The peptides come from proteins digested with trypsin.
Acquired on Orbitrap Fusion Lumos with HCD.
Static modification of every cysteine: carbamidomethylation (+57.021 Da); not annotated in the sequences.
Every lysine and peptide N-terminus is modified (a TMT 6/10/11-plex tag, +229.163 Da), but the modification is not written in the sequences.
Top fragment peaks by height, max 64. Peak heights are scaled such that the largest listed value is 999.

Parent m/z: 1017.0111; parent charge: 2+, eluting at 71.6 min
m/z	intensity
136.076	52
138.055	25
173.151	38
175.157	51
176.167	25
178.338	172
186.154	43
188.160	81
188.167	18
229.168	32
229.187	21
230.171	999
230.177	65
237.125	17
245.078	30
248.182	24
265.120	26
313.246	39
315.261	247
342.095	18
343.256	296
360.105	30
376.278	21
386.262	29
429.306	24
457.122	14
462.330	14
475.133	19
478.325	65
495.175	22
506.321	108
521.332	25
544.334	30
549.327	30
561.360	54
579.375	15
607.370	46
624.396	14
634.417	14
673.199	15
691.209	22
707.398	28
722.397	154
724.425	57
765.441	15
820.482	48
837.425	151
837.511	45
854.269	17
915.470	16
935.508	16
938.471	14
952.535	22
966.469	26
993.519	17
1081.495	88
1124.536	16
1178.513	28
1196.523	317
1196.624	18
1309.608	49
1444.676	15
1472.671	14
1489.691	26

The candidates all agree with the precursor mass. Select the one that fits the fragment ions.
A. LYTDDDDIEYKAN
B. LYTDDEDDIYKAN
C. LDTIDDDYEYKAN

Option: B; peptide: LYTDDEDDIYKAN.

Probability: 99%
Matched peaks: Y immonium at 136.076 | cleaved tag at 230.171 | internal YT-CO at 237.125 | internal DE at 245.078 | internal YT at 265.120 | a1 at 315.261 | internal DDE-H2O at 342.095 | b1 at 343.256 | internal DDE at 360.105 | internal KA at 429.306 | internal DDED at 475.133 | a2 at 478.325 | internal YTDD at 495.175 | b2 at 506.321 | internal YK at 521.332 | y3-NH3 at 544.334 | y3 at 561.360 | a3 at 579.375 | b3 at 607.370 | internal IYK at 634.417 | y4-NH3 at 707.398 | b4 at 722.397 | y4 at 724.425 | y5-NH3 at 820.482 | b5 at 837.425 | y5 at 837.511 | b11++ at 915.470 | y6-NH3 at 935.508 | a6 at 938.471 | y6 at 952.535 | b6 at 966.469 | b7 at 1081.495 | b8-H2O at 1178.513 | b8 at 1196.523 | b9 at 1309.608 | a10 at 1444.676 | b10 at 1472.671